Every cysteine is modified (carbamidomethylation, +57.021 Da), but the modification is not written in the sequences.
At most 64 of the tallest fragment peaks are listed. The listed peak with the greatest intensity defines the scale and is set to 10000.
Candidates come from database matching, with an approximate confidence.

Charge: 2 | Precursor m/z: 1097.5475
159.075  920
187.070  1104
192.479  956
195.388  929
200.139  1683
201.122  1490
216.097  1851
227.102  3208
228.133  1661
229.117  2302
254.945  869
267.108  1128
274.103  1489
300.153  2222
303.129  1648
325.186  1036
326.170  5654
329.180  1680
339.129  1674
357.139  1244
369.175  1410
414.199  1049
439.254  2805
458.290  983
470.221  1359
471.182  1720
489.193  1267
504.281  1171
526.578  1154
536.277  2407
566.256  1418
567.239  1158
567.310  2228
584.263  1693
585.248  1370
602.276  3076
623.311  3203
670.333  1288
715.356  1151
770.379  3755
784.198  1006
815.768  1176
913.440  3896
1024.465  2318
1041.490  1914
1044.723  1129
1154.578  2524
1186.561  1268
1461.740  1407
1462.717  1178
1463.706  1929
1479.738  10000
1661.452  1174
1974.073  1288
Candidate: IDASTNIPEVIQE(+14.02)FSNQFK
Est. probability: 90%
Elemental formula: C98H152N24O33; Calculated monoisotopic mass: 2193.0954 Da; Mass error: -6.8 ppm; Cleavages seen: 10 of 18; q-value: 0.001; Organism: Flavobacterium johnsoniae; Observed mass: 2193.080 Da
Peak assignments: AS internal = 159.075, DA internal = 187.070, NI-CO internal = 200.139, a2 = 201.122, TN internal = 216.097, PE internal = 227.102, NI internal = 228.133, b2 = 229.117, DAS internal = 274.103, b3 = 300.153, STN internal = 303.129, NIP internal = 325.186, PEV internal = 326.170, TNI internal = 329.180, b4-H2O = 369.175, IPEV internal = 439.254, b5-H2O = 470.221, y4 = 536.277, PEVIQ internal = 567.310, b6-H2O = 584.263, b6-NH3 = 585.248, b6 = 602.276, y5 = 623.311, b7 = 715.356, y6 = 770.379, y7 = 913.440, y8-NH3 = 1024.465, y8 = 1041.490, y9 = 1154.578, y12-H2O = 1461.740, y12-NH3 = 1462.717, y12 = 1479.738

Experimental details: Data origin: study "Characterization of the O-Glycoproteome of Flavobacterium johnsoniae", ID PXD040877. The material is from Flavobacterium johnsoniae UW101. Experimental condition: strain: UW101; material: soluble fraction; extract: SDS-PAGE gel bands, trypsin digest. Peptides were produced with trypsin as the protease. Spectrometer: Orbitrap Fusion Lumos.